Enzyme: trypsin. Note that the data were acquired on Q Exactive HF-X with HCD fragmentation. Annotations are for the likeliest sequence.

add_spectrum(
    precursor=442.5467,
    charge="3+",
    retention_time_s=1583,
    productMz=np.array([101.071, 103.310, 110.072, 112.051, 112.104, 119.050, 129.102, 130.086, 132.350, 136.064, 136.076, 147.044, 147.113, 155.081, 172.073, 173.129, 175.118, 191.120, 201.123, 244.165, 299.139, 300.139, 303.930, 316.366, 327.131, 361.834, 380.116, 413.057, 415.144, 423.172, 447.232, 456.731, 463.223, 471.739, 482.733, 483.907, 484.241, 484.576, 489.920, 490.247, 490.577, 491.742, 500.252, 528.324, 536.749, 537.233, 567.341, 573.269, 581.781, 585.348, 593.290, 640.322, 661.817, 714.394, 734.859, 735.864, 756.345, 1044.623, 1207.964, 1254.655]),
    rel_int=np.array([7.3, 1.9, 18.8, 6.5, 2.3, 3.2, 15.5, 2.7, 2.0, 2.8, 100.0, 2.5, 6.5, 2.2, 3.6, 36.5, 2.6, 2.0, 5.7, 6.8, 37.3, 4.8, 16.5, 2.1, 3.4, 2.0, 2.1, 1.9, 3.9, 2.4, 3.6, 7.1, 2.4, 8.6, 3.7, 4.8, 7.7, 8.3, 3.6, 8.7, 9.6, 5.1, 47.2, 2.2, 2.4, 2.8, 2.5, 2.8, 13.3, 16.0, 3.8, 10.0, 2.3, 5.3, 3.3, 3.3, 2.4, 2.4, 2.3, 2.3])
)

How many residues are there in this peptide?
Peptide length = 13 residues.

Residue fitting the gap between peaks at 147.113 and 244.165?
A gap of 97.052 fits proline (P), residue mass 97.053.

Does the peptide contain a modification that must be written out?
No.

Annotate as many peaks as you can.
y1 +K	147.11
y2 +P	244.17
y5 +GRA	528.32
y6 +G	585.35
y7 +E	714.39
y10 2+ +GGN	471.74
y11 2+ +G	500.25
y12 2+ +Y	581.78
b2 +YY	327.13
y1-H2O	129.10
y1-NH3	130.09
y10-NH3 2+	463.22
y11-NH3 2+	491.74
y12-NH3 2+	573.27
b4-H2O	423.17
a2	299.14
int(GN)	172.07
Y immonium	136.08

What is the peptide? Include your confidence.
YYGGGNEGGRAPK (firm)

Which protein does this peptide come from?
Heterogeneous nuclear ribonucleoprotein L (Hnrnpl, Q8R081), residues 47 to 59.

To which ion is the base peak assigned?
The signal at m/z 136.076 corresponds to Y immonium, namely the immonium ion of tyrosine.